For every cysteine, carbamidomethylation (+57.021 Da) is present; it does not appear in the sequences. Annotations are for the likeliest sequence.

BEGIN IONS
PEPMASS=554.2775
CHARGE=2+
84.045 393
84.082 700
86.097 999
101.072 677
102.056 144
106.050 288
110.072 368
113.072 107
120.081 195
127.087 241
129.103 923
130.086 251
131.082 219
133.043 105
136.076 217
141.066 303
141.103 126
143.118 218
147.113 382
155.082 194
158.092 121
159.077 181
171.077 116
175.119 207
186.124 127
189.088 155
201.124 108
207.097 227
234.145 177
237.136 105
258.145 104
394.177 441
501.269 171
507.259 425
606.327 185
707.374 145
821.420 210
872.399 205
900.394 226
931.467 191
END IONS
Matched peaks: 147.113 (y1) | 234.145 (y2) | 394.177 (y3) | 507.259 (y4) | 606.327 (y5) | 707.374 (y6) | 821.420 (y7) | 159.077 (b2) | 129.103 (y1-H2O) | 130.086 (y1-NH3) | 931.467 (y8-H2O) | 141.066 (b2-H2O) | 131.082 (a2) | 84.045 (Imm-Q-NH3) | 84.082 (Imm-K-NH3) | 86.097 (Imm-L/I) | 101.072 (Imm-Q) | 133.043 (Imm-C(cam))
Proposed sequence: GTQNTVICSK (99%)
Precursor mass error: +1.3 ppm
Explained intensity: 63%
Bond coverage: 8 of 9
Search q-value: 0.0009
Protein: Epithelial cell adhesion molecule (Epcam, Q99JW5)
Position in protein: 52-61
Specificity: one end was not made by the enzyme

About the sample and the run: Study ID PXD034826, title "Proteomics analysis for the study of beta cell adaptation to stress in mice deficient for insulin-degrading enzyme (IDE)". The sample analysed here came from Mus musculus. Sample conditions: strain: NOD; material: pancreatic islets. Protease: trypsin. Note that the instrument was timsTOF. Multiply charged fragments may be listed at their singly charged m/z, since the data were charge-deconvoluted.